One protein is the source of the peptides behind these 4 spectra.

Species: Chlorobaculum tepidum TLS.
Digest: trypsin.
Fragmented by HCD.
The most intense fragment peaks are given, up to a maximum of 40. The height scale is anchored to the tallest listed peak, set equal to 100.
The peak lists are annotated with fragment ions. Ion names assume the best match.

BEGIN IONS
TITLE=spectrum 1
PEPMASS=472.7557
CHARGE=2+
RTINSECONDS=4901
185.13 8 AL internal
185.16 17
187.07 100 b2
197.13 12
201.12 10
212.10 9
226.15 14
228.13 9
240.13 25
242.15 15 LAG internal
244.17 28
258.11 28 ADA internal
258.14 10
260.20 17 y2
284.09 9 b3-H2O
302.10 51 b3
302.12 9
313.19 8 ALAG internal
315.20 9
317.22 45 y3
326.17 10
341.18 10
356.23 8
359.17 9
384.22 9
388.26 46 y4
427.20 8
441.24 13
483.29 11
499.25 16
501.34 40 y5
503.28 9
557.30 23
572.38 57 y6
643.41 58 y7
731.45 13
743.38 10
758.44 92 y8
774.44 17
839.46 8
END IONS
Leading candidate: DADAALAGLK, probability 0.99

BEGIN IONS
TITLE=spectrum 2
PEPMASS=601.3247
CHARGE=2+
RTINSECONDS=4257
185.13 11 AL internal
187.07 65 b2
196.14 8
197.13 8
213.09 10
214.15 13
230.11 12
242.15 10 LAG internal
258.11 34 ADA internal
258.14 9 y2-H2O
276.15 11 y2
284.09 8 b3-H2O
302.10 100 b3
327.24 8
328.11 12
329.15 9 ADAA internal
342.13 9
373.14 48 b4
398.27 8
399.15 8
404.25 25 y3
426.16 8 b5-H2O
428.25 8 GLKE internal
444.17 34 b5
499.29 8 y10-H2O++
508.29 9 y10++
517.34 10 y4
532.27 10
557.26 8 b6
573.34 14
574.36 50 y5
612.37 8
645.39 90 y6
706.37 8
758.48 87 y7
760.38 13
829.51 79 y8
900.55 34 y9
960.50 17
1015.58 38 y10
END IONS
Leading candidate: DADAALAGLKEK, probability 0.99

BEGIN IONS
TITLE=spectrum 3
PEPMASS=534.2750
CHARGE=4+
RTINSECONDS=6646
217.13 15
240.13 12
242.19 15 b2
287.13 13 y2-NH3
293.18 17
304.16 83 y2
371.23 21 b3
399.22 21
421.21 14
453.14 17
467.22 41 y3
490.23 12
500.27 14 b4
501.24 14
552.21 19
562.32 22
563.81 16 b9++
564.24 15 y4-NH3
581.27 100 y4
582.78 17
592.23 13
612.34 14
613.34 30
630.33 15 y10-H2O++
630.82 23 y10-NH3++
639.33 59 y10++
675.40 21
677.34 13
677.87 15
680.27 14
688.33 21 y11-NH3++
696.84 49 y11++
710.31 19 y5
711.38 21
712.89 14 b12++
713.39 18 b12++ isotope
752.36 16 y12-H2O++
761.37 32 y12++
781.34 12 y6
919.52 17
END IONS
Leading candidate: LKEELEDLRVQAENYER, probability 0.99

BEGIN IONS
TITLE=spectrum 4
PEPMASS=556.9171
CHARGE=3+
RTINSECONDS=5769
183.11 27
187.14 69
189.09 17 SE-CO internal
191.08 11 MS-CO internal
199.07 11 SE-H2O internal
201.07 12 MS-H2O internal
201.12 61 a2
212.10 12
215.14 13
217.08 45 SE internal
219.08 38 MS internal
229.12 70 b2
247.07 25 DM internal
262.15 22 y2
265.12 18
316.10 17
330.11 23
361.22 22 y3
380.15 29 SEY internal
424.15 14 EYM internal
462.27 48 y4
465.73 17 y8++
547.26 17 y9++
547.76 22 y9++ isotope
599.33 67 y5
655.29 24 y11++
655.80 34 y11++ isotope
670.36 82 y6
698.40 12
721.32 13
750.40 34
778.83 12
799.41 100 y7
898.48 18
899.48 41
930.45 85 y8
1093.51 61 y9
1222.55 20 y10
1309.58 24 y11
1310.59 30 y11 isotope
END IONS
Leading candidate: IDMSEYMEAHTVSR, probability 0.99

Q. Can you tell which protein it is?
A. Probable chaperone protein ClpB 1 (clpB1, Q8KG79).

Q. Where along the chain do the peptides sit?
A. LKEELEDLRVQAENYER (44-60), IDMSEYMEAHTVSR (205-218), DADAALAGLK (309-318), DADAALAGLKEK (309-320).

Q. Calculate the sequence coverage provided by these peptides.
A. Together they cover 43 out of 438 residues (10%).